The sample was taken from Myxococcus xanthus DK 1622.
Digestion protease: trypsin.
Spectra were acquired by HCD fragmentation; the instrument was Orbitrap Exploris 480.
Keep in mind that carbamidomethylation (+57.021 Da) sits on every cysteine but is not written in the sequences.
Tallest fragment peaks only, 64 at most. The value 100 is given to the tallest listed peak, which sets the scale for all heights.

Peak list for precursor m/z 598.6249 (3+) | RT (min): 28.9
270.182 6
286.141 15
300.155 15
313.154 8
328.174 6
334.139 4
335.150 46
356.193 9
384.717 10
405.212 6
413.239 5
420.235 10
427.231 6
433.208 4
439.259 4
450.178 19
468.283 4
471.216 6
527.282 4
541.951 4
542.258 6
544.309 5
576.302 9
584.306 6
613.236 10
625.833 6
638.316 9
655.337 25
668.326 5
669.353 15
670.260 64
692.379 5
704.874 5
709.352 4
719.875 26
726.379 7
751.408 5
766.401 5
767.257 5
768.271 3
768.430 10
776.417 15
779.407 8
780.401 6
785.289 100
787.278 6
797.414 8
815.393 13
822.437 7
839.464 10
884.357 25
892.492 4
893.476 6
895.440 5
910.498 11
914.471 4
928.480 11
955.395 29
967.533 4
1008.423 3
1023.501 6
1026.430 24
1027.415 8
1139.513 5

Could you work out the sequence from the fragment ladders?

The precursor, m/z 598.6249 with charge state 3+, has neutral mass 1792.853 Da.

Reading the y ions from the C-terminus, with water plus a proton (19.018) as the start:
y2 335.150: +316.132 = a gap consistent with C(+57.02) + R
y3 450.178: +115.028 = D
y4 613.236: +163.058 = Y
y5 670.260: +57.024 = G
y6 785.289: +115.029 = D
y7 884.357: +99.068 = V
y8 955.395: +71.038 = A
y9 1026.430: +71.035 = A
y10 1139.513: +113.083 = L/I
From the end of the y ladder to the whole peptide (MH+): 654.35 = a gap, left open

Stepping through the b ions from the N-terminus, beginning from a proton (1.007):
b? 300.155: +299.148 = a gap consistent with L/I + W
b? 413.239: +113.084 = L/I
b? 527.282: +114.043 = N
b? 655.337: +128.055 = Q
b? 768.430: +113.093 = L/I
b? 839.464: +71.034 = A
b? 910.498: +71.034 = A

From these steps alone: [299.148 Da]LNQLAAVDGYD[316.132 Da]. Each L may be isoleucine.

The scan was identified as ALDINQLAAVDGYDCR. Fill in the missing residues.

Gap 299.148 -> ALD (299.148)
Gap 316.132 -> C[+57.0215]R (316.132)
Whole peptide: calculated 1792.841 Da, measured 1792.853.

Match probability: 90%
Assignments: 286.141 -> internal AVD, 300.155 -> b_3, 335.150 -> y_2, 356.193 -> internal INQ, 413.239 -> b_4, 427.231 -> internal NQLA, 450.178 -> y_3, 471.216 -> internal DINQ, 527.282 -> b_5, 613.236 -> y_4, 638.316 -> b_6-NH3, 655.337 -> b_6, 670.260 -> y_5, 768.430 -> b_7, 785.289 -> y_6, 822.437 -> b_8-NH3, 839.464 -> b_8, 884.357 -> y_7, 892.492 -> b_9-H2O, 893.476 -> b_9-NH3, 910.498 -> b_9, 955.395 -> y_8, 1008.423 -> y_9-H2O, 1026.430 -> y_9, 1139.513 -> y_10